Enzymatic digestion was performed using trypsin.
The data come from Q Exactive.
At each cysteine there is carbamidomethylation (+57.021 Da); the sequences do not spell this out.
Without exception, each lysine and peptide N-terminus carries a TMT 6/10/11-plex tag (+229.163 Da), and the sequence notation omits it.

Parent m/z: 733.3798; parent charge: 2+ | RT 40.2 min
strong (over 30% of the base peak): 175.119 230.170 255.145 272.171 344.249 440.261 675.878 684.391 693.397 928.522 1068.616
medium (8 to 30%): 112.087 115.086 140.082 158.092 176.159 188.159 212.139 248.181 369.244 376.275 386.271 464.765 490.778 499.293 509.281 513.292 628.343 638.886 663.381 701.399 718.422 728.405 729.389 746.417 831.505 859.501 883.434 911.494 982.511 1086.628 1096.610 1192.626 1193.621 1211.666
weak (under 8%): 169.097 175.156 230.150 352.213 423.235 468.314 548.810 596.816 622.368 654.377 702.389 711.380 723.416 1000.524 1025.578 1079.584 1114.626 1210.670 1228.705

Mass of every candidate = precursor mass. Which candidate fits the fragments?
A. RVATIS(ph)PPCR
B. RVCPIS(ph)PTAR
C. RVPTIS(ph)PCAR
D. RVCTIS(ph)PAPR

Answer: D

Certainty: near certain
Assigned peaks: imm R-17 at 112.087 | y1-17 at 158.092 | internal PA at 169.097 | y1 at 175.119 | whole tag at 230.170 | y2-17 at 255.145 | y2 at 272.171 | b1 at 386.271 | y4-17 at 423.235 | y4 at 440.261 | b6-98^2 at 464.765 | b2-17 at 468.314 | y5-98 at 509.281 | b7-98^2 at 513.292 | b8-98^2 at 548.810 | y6-98 at 622.368 | b3-17 at 628.343 | prec-98^2 at 684.391 | a4 at 718.422 | y7-98 at 723.416 | b4-18 at 728.405 | b4-17 at 729.389 | b4 at 746.417 | a5 at 831.505 | b5 at 859.501 | b6-98 at 928.522 | y9-98 at 982.511 | b7-98 at 1025.578 | b8-98 at 1096.610